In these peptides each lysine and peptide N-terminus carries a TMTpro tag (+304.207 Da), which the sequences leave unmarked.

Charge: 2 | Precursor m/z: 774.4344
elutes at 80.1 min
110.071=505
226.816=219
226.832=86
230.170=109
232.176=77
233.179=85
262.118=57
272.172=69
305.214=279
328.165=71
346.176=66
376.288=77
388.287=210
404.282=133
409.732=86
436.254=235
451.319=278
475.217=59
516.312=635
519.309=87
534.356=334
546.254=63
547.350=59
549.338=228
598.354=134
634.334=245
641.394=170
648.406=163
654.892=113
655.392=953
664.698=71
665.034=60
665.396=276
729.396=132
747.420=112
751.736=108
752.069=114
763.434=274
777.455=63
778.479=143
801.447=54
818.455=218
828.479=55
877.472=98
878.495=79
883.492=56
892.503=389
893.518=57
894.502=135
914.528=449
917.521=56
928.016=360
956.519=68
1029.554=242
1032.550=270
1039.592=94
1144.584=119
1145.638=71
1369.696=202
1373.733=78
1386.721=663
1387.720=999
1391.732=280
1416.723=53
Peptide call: VDDLAVDLVER
Confidence: 99%
Lower-ranked matches: none
Calculated monoisotopic mass: 1546.8527 Da
Intensity explained: 25%
Bond coverage: 9 of 10
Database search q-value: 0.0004
Observed mass: 1546.854 Da
Fragment ions: 516.312 is y4, 914.528 is y8, 305.214 is intact tag, 1032.550 is b7, 634.334 is b3, 1029.554 is y9, 818.455 is b5, 404.282 is b1, 1144.584 is y10, 747.420 is b4, 519.309 is b2, 1373.733 is b10, 376.288 is a1, 1145.638 is b8, 917.521 is b6, 801.447 is y7
Probable second peptide in the scan: MLVDNKPFTEAHFNLMM[Oxidation]K (4+, m/z 774.42): 451.319 is y1, 549.338 is b2, 598.354 is y2, 648.406 is b3, 729.396 is y3, 763.434 is b4, 877.472 is b5, 956.519 is y5

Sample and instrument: Peptides were produced with trypsin as the protease. Which instrument? Orbitrap Fusion Lumos.